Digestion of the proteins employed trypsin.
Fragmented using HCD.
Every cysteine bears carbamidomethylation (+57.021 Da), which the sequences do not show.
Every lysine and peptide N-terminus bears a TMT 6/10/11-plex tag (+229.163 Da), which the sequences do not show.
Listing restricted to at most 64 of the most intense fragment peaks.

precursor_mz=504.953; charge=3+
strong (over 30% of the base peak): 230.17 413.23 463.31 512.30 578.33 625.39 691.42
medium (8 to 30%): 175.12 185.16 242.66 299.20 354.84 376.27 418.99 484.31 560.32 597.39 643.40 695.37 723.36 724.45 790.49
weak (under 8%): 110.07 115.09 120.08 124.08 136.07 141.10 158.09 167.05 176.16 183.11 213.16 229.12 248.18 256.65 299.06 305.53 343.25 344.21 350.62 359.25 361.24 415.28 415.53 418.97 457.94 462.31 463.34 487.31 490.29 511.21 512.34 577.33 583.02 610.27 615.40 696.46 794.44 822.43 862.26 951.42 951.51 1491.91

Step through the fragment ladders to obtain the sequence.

Taking the precursor at m/z 504.953 with its charge of 3+, we get a neutral mass of 1511.837 Da.

y ions read from the C-terminal end; the starting point is water plus a proton (19.018):
y1 376.27: +357.25 = K(+229.16)
y2 463.31: +87.04 = S
y3 578.33: +115.02 = D
y4 691.42: +113.09 = L/I
y5 790.49: +99.07 = V
MH+ minus the last y ion: 722.35 = an open gap

From a start of one proton (1.007), the b ions read from the N-terminal end:
b(n) 344.21: +343.20 = perhaps N, or G + G, after taking off the terminal +229.16
b(n) 511.21: +167.00 = S(+79.97)
b(n) 610.27: +99.06 = V
b(n) 723.36: +113.09 = L/I
b(n) 822.43: +99.07 = V

So far the sequence reads <343.20>S[+79.9663]VLVLDSK, with masses in place of the unread parts. Mass does not tell L from I, so L stands for either.

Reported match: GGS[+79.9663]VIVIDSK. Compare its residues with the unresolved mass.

[+229.1629]-GG weighs 343.206, for the gap of 343.20.
Calculated mass 1511.837 Da; observed 1511.837 Da.

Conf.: firm, 99%
Assigned peaks: [(376.27, "y1+ +K"), (463.31, "y2+ +S"), (578.33, "y3+ +D"), (691.42, "y4+ +I"), (790.49, "y5+ +V"), (344.21, "b2+ +GG"), (511.21, "b3+ +S[+79.9663]"), (610.27, "b4+ +V"), (723.36, "b5+ +I"), (822.43, "b6+ +V"), (359.25, "y1-NH3+"), (560.32, "y3-H2O+"), (413.23, "b3-H3PO4+"), (512.30, "b4-H3PO4+"), (625.39, "b5-H3PO4+"), (724.45, "b6-H3PO4+"), (695.37, "a5+"), (794.44, "a6+"), (185.16, "int. VI-CO"), (213.16, "int. VI"), (229.12, "int. ID"), (230.17, "tag ion")]